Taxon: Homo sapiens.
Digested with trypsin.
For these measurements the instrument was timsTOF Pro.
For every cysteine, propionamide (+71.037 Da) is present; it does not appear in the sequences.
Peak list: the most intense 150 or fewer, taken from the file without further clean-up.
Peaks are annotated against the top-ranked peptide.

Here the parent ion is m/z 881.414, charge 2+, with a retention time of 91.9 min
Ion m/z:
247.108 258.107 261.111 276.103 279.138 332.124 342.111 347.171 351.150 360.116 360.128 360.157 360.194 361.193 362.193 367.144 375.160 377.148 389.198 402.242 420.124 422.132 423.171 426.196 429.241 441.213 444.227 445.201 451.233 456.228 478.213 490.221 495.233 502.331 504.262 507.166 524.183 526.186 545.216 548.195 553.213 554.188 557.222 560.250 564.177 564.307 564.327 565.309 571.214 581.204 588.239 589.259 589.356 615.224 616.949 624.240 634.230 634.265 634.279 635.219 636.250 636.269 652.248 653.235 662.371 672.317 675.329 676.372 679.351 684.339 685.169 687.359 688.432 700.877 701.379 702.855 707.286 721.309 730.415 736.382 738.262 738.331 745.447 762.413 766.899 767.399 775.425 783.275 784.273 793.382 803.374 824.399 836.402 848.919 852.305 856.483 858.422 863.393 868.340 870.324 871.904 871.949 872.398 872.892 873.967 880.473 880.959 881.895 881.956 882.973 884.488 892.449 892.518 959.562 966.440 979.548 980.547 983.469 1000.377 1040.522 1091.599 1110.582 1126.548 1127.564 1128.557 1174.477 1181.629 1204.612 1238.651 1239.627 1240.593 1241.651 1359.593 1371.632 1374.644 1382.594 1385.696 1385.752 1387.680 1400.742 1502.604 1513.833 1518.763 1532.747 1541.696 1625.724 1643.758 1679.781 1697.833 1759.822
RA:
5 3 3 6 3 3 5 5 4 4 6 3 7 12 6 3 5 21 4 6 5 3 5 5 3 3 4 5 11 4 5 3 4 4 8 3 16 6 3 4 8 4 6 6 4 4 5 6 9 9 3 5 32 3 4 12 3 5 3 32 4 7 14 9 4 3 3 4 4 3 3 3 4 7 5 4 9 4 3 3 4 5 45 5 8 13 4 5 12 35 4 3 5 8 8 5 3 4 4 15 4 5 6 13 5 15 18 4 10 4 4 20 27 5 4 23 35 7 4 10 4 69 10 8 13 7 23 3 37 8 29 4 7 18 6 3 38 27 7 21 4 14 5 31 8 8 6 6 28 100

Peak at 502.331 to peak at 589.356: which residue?
The match is serine (S): gap 87.025, residue mass 87.032.

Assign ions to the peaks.
- 502.331: y4
- 589.356: y5
- 688.432: y6
- 745.447: y7
- 892.518: y8
- 979.548: y9
- 1110.582: y10
- 1181.629: y11
- 1238.651: y12
- 1385.696: y13
- 1532.747: y14
- 824.399: y15++
- 377.148: b3
- 524.183: b4
- 581.204: b5
- 652.248: b6
- 783.275: b7
- 870.324: b8
- 1502.604: b14
- 684.339: y13-H2O++
- 360.116: b3-NH3
- 507.166: b4-NH3
- 564.177: b5-NH3
- 634.230: b6-H2O
- 635.219: b6-NH3
- 852.305: b8-H2O
- 1000.377: b9-NH3
- 553.213: a5
- 872.398: parent-H2O++
- 872.892: parent-NH3++
- 276.103: internal M(ox)GA
- 423.171: internal FM(ox)GA

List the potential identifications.
* NDFM(ox)GAMSFGVSELLK | 0.99

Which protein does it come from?
Protein kinase C gamma type (PRKCG, P05129), residues 253 to 268.